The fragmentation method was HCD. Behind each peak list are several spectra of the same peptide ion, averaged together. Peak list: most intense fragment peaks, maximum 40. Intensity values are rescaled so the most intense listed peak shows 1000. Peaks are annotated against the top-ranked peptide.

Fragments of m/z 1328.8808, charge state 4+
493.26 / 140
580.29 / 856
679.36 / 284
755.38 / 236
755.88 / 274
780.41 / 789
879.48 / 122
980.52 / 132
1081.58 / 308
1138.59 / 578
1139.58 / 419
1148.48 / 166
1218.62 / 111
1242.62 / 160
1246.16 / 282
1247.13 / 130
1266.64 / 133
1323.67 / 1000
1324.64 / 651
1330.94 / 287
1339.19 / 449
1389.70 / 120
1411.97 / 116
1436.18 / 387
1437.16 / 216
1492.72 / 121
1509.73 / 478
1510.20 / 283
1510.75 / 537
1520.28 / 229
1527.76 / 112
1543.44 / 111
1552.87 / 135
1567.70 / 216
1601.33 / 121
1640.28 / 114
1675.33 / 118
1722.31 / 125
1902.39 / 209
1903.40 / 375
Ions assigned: 493.26: y5; 580.29: y6 +S; 679.36: y7 +V; 780.41: y8 +T; 879.48: y9 +V; 980.52: y10 +T; 1081.58: y11 +T; 1138.59: y12 +G; 1266.64: y13 +Q; 1323.67: y14 +G; 1509.73: y15 +W; 755.38: y15++; 1436.18: b25++; 1640.28: b28++ +FNF; 1902.39: b32++; 1492.72: y15-NH3; 1324.64: parent-NH3++++; 755.88: y15++ 13C; 1139.58: y12 13C; 1510.75: y15 13C
Putative IDs:
1. NQVVLKVTNMDPADTATYYC(cam)ARDMIFNFYFDVWGQGTTVTVSSASTK 0.90
Elemental formula: C236H355N59O75S3
Share of listed intensity explained: 67%
Order not shown by the fragments: N1-I25, F26-F28, Y29-V32, S43-K47